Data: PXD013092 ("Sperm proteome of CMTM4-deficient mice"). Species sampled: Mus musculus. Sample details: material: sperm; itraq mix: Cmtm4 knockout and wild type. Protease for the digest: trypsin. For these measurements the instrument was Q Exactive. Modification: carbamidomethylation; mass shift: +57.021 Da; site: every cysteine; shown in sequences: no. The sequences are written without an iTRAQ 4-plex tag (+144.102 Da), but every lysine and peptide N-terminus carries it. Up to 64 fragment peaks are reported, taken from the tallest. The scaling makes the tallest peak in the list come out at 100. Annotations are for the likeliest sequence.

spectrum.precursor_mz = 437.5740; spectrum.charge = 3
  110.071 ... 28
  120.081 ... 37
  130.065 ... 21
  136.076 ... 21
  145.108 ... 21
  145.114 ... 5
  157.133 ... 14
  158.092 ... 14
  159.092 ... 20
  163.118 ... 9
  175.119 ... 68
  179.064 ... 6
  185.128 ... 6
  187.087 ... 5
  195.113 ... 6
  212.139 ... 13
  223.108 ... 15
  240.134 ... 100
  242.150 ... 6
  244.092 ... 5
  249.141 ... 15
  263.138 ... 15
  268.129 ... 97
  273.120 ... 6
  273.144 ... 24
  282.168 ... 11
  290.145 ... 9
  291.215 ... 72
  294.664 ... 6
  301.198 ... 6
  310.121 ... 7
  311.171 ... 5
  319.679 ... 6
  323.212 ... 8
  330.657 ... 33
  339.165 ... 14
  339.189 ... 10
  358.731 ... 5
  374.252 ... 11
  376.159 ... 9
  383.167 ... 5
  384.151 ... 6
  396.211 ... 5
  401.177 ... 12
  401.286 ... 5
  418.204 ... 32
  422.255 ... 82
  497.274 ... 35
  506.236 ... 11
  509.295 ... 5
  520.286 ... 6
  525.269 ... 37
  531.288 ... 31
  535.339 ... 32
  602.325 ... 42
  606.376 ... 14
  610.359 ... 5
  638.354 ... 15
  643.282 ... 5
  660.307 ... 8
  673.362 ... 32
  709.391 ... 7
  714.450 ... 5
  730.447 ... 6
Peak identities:
- y1+ +R, 175.119
- y2+ +D, 290.145
- y3+ +Q, 418.204
- y4+ +L, 531.288
- y5+ +A, 602.325
- y6+ +A, 673.362
- b1+ +H, 282.168
- b2+ +G, 339.189
- b3+ +W, 525.269
- b3++, 263.138
- b4+ +L, 638.354
- b4++, 319.679
- b5+ +A, 709.391
- y1-NH3+, 158.092
- y2-NH3+, 273.120
- y3-NH3+, 401.177
- a3+, 497.274
- a4+, 610.359
- imm. H, 110.071
- imm. W, 159.092
- intact tag, 145.108
Sequence: HGWLAALQDR
Confidence in the match: confident
Molecular formula: C56[13C]3H91N18[15N]O15 | Theoretical neutral mass: 1309.7013 Da | Intensity explained: 37% | Bond coverage: 9 of 9 | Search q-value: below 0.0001 | Protein match: Nurim (Nrm, Q8VC65) | Location: 48-57 | Precursor neutral mass: 1309.700 Da | Residues the ladder does not order: none